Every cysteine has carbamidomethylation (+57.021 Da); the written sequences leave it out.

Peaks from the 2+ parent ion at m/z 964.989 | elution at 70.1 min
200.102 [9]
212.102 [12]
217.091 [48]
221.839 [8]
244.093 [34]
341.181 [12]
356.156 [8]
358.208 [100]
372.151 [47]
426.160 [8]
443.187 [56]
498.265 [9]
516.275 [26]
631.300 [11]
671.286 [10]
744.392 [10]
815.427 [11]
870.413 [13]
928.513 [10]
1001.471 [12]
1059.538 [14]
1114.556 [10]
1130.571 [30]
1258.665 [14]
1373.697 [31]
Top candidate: DQQAIDKAMIALDGTPNK 99%
Mods: none; Elemental formula: C81H137N23O29S; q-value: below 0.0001; Organism: Streptococcus mutans; Order not fixed by the main ion series: D1-Q2, G14-T15, P16-K18
Ions assigned:
  358.208 y_3
  443.187 b_4
  372.151 b_3
  244.093 b_2
  1373.697 y_13
  1130.571 y_11
  516.275 y_5
  1258.665 y_12
  1059.538 y_10
  1001.471 b_9
  341.181 y_3-NH3
  212.102 int PN
  815.427 y_8
  631.300 y_6
  744.392 y_7
  671.286 b_6
  928.513 y_9
  1114.556 b_10
  498.265 y_5-H2O
  200.102 int QA
  426.160 b_4-NH3

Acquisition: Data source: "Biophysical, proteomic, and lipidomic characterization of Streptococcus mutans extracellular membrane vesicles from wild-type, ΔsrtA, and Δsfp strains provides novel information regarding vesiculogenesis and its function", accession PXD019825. The analysed material came from Streptococcus mutans serotype C. Sample conditions: material: cytoplasmic membrane; medium: Terleckyj defined medium; genotype: srtA deletion. The protein sample was treated with trypsin for digestion. Instrument used: Q Exactive HF.